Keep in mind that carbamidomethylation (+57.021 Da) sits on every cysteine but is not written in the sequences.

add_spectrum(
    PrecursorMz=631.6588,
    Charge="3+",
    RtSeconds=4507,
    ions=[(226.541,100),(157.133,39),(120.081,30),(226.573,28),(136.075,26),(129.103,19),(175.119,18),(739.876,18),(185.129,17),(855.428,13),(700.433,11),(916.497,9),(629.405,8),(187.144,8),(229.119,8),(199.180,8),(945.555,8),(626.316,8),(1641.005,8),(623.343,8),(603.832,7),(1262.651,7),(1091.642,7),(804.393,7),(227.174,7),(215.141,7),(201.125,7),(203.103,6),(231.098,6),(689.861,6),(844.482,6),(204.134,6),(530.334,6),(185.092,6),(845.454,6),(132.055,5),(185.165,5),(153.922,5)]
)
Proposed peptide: ALTETDGDFDKAVELLR (99%)
Molecular formula: C82H133N21O30; Theoretical neutral mass: 1891.9527 Da; Mass error: +1.0 ppm; Explained intensity: 32%; Neutral mass: 1891.955 Da
Assigned peaks: 120.081 -> immonium F; 157.133 -> a2; 175.119 -> y1; 185.129 -> b2; 530.334 -> y4; 629.405 -> y5; 700.433 -> y6; 739.876 -> y13^2; 804.393 -> y14^2; 1262.651 -> y11

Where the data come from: The sample: material: tomb wall material. The digest was prepared with trypsin. Fragmentation: HCD; instrument: Orbitrap Exploris 480.